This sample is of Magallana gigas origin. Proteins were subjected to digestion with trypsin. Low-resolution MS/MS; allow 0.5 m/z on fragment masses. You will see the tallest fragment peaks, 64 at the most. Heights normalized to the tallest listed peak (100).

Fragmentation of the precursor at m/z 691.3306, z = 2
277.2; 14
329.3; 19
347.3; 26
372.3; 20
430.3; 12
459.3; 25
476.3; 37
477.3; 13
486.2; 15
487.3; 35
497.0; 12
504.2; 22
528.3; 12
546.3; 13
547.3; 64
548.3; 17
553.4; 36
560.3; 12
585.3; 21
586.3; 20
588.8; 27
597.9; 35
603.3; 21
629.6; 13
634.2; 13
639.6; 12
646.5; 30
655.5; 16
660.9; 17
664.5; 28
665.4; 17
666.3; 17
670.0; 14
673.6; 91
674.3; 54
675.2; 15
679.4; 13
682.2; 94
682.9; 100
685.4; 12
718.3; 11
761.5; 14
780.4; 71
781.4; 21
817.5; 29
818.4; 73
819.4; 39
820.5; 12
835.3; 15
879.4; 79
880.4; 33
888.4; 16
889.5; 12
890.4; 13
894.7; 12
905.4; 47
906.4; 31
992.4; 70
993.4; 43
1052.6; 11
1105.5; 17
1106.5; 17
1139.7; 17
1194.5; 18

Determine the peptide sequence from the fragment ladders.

With m/z 691.3306 and charge 2+, the precursor has a neutral mass of 1380.647 Da.

y ions: C-terminus first, starting mass water plus a proton (19.018):
y? 347.3: +328.3 = an unread stretch
y? 476.3: +129.0 = E
y? 547.3: +71.0 = A
y? 646.5: +99.2 = V
y? 761.5: +115.0 = D
y? 818.4: +56.9 = G
y? 905.4: +87.0 = S
y? 992.4: +87.0 = S
y? 1105.5: +113.1 = L/I
Step from the last y ion to MH+: 276.2 = a gap consistent with E + F, or E + M(+15.99), or L/I + Y

The b-ion series, read from the N-terminus, with a start of 1.007 (one proton):
b2 277.2: +276.2 = a gap consistent with E + F, or E + M(+15.99), or L/I + Y
b4 477.3: +200.1 = a gap consistent with A + E, or L/I + S, or T + V
b? 835.3: +358.0 = an unread stretch

Putting the steps together: {276.2}LSSGDVAE{328.3}. This is not a full sequence. L is written for L/I.

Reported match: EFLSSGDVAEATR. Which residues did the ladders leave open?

Gap 276.2 -> EF (276.111)
Gap 328.3 -> ATR (328.186)
The whole peptide comes to 1380.652 Da, against 1380.647 measured.

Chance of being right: 0.99
Annotated peaks: 682.2 (prec-H2O^2), 818.4 (y8), 992.4 (y10), 547.3 (y5), 905.4 (y9), 993.4 (y10+i), 819.4 (y8+i), 476.3 (y4), 553.4 (y11^2), 646.5 (y6), 817.5 (b8-H2O), 347.3 (y3), 459.3 (b4-H2O), 603.3 (b6-H2O), 372.3 (b3-H2O or y7-H2O^2), 1105.5 (y11), 548.3 (y5+i), 888.4 (b9-H2O or y9-NH3), 835.3 (b8), 761.5 (y7), 277.2 (b2), 546.3 (b5-H2O), 477.3 (b4), 497.0 (y10^2), 718.3 (b7-H2O)